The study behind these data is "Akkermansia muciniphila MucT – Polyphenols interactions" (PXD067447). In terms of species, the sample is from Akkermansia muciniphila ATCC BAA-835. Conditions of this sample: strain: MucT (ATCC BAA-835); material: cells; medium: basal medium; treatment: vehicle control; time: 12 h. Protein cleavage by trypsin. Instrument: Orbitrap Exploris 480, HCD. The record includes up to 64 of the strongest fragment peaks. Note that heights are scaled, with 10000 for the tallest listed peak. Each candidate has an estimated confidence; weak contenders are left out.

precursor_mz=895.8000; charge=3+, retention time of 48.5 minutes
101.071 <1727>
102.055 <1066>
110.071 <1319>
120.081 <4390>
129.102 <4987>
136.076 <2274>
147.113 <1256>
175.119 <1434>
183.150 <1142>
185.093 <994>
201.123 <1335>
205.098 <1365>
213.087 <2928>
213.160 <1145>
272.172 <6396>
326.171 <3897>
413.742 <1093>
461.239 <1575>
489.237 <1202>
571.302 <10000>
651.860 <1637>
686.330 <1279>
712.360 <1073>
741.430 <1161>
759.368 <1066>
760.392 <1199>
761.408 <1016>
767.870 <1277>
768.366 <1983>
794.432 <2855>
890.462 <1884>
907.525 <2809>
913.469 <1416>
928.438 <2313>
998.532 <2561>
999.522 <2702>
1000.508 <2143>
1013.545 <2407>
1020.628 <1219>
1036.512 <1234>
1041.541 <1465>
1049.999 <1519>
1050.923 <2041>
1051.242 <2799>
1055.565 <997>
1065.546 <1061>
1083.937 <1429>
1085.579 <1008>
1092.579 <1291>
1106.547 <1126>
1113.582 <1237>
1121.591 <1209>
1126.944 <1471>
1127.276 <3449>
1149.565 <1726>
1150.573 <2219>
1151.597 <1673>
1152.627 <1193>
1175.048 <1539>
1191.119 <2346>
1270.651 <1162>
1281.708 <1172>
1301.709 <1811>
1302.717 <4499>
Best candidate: FGTPDSRQFIQGAEMILYKDLQK
Estimated confidence: high, 90%
Other candidates: n/a
Modifications: none
Calculated mass: 2684.3632 Da
Error: +5.6 ppm
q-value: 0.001
Protein's organism: Akkermansia muciniphila
Order taken from the database: F1-G2, T3-I10, Q11-E14, Y18-Q22
Ion assignments: y_1-H2O 129.102, imm. F 120.081, y_6 794.432, y_7 907.525, imm. Y 136.076, b_10 isotope 1150.573, b_14++ isotope 768.366, y_15-NH3++ 890.462, imm. Q 101.071, b_10 1149.565, b_2 205.098, b_14++ 767.870, y_1 147.113, y_8 1020.628, y_13-NH3++ 760.392, imm. E 102.055, b_14-NH3++ 759.368